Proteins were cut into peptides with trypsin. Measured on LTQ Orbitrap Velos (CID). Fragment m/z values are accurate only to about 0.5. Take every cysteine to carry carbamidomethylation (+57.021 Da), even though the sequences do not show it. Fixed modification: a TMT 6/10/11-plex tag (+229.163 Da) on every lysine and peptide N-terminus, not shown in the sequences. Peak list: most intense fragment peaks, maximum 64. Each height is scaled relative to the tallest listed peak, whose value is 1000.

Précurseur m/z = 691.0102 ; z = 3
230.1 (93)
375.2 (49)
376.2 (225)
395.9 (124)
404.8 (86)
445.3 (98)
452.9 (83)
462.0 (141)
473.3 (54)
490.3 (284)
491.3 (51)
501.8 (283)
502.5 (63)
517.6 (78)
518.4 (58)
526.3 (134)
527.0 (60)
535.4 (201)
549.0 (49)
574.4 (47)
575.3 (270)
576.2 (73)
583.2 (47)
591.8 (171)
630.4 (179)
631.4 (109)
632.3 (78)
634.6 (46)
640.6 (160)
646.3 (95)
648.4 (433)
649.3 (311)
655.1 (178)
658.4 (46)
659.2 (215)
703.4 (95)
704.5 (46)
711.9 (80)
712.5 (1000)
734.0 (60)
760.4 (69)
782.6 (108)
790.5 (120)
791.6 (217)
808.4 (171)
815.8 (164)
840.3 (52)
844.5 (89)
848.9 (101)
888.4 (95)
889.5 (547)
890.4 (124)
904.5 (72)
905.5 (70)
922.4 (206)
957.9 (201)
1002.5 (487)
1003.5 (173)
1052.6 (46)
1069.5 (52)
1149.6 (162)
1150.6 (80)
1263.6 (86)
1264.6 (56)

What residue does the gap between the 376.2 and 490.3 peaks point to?
Subtraction gives 114.1, which matches the residue mass of asparagine (N) (114.0).

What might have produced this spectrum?
ESEAGGEIFNCGTNK - secure

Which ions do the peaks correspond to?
[(376.2, "y1"), (404.8, "y5(2+)"), (445.3, "b7(2+)"), (462.0, "y6(2+)"), (473.3, "y2-NH3"), (490.3, "y2"), (491.3, "y2+i"), (501.8, "b8(2+)"), (526.3, "y7-H2O(2+)"), (535.4, "y7(2+)"), (574.4, "y3-NH3"), (575.3, "b3"), (576.2, "b3+i"), (591.8, "y8(2+)"), (630.4, "y4-H2O"), (646.3, "b4"), (648.4, "y4"), (703.4, "b5 or b11-H2O(2+)"), (712.5, "b11(2+)"), (760.4, "b6"), (790.5, "y5-H2O"), (791.6, "b13(2+)"), (808.4, "y5"), (848.9, "b14(2+)"), (889.5, "b7"), (890.4, "b7+i"), (904.5, "y6-H2O"), (922.4, "y6"), (1002.5, "b8"), (1003.5, "b8+i"), (1052.6, "y7-NH3"), (1069.5, "y7"), (1149.6, "b9"), (1150.6, "b9+i"), (1263.6, "b10"), (1264.6, "b10+i")]